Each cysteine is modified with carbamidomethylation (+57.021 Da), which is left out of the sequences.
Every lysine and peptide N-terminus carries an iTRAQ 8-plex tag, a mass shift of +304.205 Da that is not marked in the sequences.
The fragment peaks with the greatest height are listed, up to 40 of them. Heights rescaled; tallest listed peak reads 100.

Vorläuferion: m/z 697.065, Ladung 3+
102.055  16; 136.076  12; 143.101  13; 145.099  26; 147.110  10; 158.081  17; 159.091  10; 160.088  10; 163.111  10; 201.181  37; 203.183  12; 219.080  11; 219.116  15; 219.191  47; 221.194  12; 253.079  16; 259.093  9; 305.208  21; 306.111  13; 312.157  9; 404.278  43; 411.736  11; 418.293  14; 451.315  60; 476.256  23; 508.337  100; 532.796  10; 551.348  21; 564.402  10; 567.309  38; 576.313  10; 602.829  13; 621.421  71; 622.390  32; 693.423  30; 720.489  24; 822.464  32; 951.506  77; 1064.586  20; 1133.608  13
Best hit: VFAAEEISAM(ox)VLGK 99%
Chemical formula: C80[13C]14H157N21[15N]2O27S; Calculated mass: 2088.1750 Da; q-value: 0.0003; Neutral mass: 2088.173 Da; Residues whose order the peaks leave open: S8-M10
Marked peaks: 508.337 [y2] | 951.506 [b6] | 621.421 [y3] | 451.315 [y1] | 404.278 [b1] | 622.390 [b3] | 822.464 [b5] | 693.423 [b4] | 720.489 [y4] | 551.348 [b2] | 1064.586 [b7] | 102.055 [imm(E)] | 1133.608 [b8-H2O] | 306.111 [internal SAM(ox)] | 219.080 [internal AM(ox)] | 259.093 [internal EE]

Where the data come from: The sample material stems from Penaeus vannamei. The protein sample was treated with trypsin for digestion. Instrument of acquisition: Q Exactive HF.